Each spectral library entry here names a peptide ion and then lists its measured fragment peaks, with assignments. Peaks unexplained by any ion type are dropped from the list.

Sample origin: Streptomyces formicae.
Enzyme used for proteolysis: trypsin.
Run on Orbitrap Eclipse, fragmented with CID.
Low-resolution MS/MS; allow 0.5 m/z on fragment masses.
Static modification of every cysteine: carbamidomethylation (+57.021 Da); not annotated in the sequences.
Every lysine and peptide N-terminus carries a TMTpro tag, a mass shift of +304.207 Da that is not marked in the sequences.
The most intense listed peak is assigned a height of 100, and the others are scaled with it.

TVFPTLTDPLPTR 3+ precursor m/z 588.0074
583.39 (100) = y5
652.40 (98) = b3
473.32 (90) = b6-H2O(2+)
653.38 (50) = b3 isotope
799.44 (47) = y7
482.34 (34) = b6(2+)
532.84 (34) = b7(2+)
698.41 (33) = y6
584.33 (30) = y5 isotope
523.81 (30) = b7-H2O(2+)
373.21 (29) = y3
505.37 (27) = b2
800.47 (26) = y7 isotope
555.77 (15) = y10(2+)
639.20 (12) = b9(2+)
292.18 (11) = y5(2+)
1179.68 (9) = b8
695.89 (9) = b10(2+)
832.49 (9) = b5-H2O
374.22 (8) = y3 isotope
425.76 (8) = b5(2+)
850.62 (8) = b5
456.86 (7) = y8(2+)
1180.68 (7) = b8 isotope
486.43 (6) = y4
833.42 (6) = b5-H2O isotope
Estimated confidence: 99%